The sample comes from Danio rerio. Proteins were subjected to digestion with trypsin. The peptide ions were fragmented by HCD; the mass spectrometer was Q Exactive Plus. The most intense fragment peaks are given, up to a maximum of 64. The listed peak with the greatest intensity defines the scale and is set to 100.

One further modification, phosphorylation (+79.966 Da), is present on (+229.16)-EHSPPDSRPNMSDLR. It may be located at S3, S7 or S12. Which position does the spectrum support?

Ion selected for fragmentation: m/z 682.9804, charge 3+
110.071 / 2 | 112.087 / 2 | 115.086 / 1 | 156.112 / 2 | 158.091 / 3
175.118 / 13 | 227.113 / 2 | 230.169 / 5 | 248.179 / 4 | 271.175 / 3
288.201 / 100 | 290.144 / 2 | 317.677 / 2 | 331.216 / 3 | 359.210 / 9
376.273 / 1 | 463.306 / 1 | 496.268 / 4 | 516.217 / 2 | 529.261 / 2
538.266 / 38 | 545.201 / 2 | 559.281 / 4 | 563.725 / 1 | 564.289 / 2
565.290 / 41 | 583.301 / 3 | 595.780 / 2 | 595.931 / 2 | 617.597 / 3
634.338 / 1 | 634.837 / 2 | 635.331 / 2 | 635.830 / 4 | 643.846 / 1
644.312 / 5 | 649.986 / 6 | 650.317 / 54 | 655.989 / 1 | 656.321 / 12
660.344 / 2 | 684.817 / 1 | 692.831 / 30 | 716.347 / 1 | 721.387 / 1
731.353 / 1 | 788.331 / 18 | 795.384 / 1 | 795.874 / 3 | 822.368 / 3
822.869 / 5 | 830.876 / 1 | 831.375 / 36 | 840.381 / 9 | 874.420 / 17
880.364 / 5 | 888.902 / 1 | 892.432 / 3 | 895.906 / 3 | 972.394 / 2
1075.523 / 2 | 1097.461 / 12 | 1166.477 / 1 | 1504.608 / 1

Modified at S3: (+229.16)-EHS(+79.97)PPDSRPNMSDLR. Placement on S3 fits y9++ at 538.266, y12++ at 692.831 and b6 at 972.394; placement on S7 does not. y9++ at 538.266, y12++ at 692.831 and b6 at 972.394 will fit S3 but will not fit S12.

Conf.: 0.99
Peak annotations:
mz,ion
288.201,y2
650.317,parent-H3PO4+++
565.290,b3-H3PO4
538.266,y9++
831.375,b13-H3PO4++
692.831,y12++
874.420,b6-H3PO4
175.118,y1
359.210,b1
230.169,tag ion
880.364,b13++
559.281,b8-H3PO4++
496.268,b2
271.175,y2-NH3
331.216,a1
795.874,y14-H3PO4++
158.091,y1-NH3
972.394,b6
529.261,y9-H2O++
110.071,immonium H
112.087,immonium R-NH3
595.780,y10++
1075.523,y9
545.201,int. PNMSD